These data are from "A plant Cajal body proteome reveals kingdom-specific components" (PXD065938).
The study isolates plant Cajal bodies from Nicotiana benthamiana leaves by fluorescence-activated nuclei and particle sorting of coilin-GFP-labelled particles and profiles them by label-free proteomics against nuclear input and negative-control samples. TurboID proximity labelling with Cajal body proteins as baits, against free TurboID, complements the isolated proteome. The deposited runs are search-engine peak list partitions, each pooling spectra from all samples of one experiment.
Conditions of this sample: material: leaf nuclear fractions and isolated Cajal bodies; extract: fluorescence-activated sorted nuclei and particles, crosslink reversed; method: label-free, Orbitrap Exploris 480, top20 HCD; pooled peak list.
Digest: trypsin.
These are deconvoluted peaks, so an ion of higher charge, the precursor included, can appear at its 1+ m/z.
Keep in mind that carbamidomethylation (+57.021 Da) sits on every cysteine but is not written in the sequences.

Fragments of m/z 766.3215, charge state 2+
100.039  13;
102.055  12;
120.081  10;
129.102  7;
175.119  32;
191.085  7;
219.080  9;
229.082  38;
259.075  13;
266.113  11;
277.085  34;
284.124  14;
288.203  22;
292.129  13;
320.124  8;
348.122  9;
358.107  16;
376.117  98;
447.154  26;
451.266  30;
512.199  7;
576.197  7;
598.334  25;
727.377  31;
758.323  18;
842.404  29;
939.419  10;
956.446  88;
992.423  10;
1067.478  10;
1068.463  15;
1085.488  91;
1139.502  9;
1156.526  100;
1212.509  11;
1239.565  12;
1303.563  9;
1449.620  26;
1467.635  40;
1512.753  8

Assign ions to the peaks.
175.12 y1 +R | 288.20 y2 +L | 451.27 y3 +Y | 598.33 y4 +F | 727.38 y5 +E | 842.40 y6 +D | 956.45 y7 +N | 1085.49 y8 +E | 1156.53 y9 +A | 1303.56 y10 +M[Oxidation] | 100.04 b1 +[Acetyl]-G | 229.08 b2 +E | 376.12 b3 +M[Oxidation] | 447.15 b4 +A | 576.20 b5 +E | 939.42 y7-NH3 | 1067.48 y8-H2O | 1068.46 y8-NH3 | 1139.50 y9-NH3 | 1239.57 y10-CH4SO | 358.11 b3-H2O | 512.20 b5-CH4SO | 348.12 a3 | 191.09 internal-M[Oxidation]A-CO | 219.08 internal-M[Oxidation]A | 259.08 internal-EM[Oxidation]-H2O | 277.09 internal-EM[Oxidation] | 102.06 immonium E | 120.08 immonium F

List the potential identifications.
[Acetyl]-GEM[Oxidation]AENDEFYLR - 0.99

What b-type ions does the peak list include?
b1, b2, b3, b4 and b5.